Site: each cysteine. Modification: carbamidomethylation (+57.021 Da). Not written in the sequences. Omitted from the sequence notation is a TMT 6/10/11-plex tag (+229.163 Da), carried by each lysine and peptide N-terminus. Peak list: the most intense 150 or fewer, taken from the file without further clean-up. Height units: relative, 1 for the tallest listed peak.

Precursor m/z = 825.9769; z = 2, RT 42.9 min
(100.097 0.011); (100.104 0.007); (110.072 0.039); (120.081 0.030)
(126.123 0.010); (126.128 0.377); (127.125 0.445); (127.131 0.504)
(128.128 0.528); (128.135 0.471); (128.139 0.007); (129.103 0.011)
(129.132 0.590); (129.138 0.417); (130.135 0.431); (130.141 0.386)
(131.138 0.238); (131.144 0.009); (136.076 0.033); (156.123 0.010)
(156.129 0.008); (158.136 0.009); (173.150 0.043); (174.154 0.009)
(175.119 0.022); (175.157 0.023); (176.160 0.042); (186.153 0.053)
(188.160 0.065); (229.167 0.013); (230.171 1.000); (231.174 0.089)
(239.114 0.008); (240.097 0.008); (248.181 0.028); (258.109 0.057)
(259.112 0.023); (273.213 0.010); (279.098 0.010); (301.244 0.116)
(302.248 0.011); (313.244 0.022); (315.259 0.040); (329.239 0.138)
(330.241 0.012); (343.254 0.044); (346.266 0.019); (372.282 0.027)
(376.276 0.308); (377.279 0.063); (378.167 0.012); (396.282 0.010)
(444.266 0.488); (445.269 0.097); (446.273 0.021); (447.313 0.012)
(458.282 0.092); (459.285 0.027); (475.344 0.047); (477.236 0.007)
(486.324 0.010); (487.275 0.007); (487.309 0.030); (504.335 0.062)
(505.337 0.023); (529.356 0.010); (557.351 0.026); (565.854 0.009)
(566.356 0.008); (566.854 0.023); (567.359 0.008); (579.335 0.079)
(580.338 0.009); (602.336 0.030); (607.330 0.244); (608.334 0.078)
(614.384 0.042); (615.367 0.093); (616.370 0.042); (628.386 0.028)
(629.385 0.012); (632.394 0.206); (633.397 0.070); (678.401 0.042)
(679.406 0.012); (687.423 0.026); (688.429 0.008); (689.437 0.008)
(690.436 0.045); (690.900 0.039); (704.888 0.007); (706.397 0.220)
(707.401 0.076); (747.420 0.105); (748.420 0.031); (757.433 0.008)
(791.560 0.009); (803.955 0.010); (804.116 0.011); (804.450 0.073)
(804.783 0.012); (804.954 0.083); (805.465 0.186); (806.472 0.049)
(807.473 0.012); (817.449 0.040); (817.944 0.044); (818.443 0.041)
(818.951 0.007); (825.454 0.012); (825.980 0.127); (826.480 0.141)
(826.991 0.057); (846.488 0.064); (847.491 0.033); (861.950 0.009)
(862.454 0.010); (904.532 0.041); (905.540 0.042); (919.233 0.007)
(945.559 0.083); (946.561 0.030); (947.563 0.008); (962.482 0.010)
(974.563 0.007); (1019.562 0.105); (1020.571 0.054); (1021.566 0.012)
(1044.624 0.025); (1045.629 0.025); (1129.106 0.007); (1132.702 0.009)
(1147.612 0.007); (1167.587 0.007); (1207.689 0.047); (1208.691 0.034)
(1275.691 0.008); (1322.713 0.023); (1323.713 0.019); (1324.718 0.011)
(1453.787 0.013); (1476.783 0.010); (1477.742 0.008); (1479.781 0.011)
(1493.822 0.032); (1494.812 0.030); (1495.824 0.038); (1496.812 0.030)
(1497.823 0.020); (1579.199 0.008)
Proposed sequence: VDYVVVDQQK
ID confidence: 99%
Other candidates: nothing close
Mods: only the fixed ones; Monoisotopic mass: 1649.9394 Da; Mass error: -0.1 ppm; Share of listed intensity explained: 84%; Bonds covered: 9 of 9; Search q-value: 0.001; Protein's organism: Mus musculus; Precursor neutral mass: 1649.939 Da; Order not fixed by the main ion series: none
Peaks accounted for: y_1 (376.276), y_2 (504.335), y_3 (632.394), y_4 (747.420), y_5 (846.488), y_6 (945.559), y_7 (1044.624), y_8 (1207.689), y_9 (1322.713), b_1 (329.239), b_2 (444.266), b_3 (607.330), b_4 (706.397), b_5 (805.465), b_6 (904.532), b_7 (1019.562), b_8 (1147.612), y_2-H2O (486.324), y_2-NH3 (487.309), y_3-H2O (614.384), y_3-NH3 (615.367), a_1 (301.244), a_3 (579.335), a_4 (678.401), precursor 2+ (825.980), int. DY (279.098), int. DYV (378.167), int. DYVV (477.236), immonium Y (136.076), cleaved tag (230.171), tag reporter (126.123), tag reporter (126.128), tag reporter (127.125), tag reporter (127.131), tag reporter (128.128), tag reporter (128.135), tag reporter (128.139), tag reporter (129.132), tag reporter (129.138), tag reporter (130.135), tag reporter (130.141), tag reporter (131.138), tag reporter (131.144), cleaved tag isotope (231.174), a_1 isotope (302.248), b_1 isotope (330.241), y_1 isotope (377.279), b_2 isotope (445.269), b_2 2nd isotope (446.273), y_2 isotope (505.337), a_3 isotope (580.338), b_3 isotope (608.334), y_3-NH3 isotope (616.370), y_3 isotope (633.397), a_4 isotope (679.406), b_4 isotope (707.401), y_4 isotope (748.420), b_5 isotope (806.472), b_5 2nd isotope (807.473), precursor 2+ isotope (826.480), y_5 isotope (847.491), b_6 isotope (905.540), y_6 isotope (946.561), y_6 2nd isotope (947.563), b_7 isotope (1020.571), b_7 2nd isotope (1021.566), y_7 isotope (1045.629), y_8 isotope (1208.691), y_9 isotope (1323.713), y_9 2nd isotope (1324.718)

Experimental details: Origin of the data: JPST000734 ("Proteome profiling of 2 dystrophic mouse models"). Organism: Mus musculus. Conditions of this sample: strain: C57BL/6 background; material: tibialis anterior muscle; health: mixed: healthy and Duchenne muscular dystrophy models; multiplexed genotypes: wild type, mdx, mdx52 (3 mice each); fraction: IEF fraction 26. The digesting enzyme was trypsin. Instrument used: Q Exactive. Fragmentation used: HCD.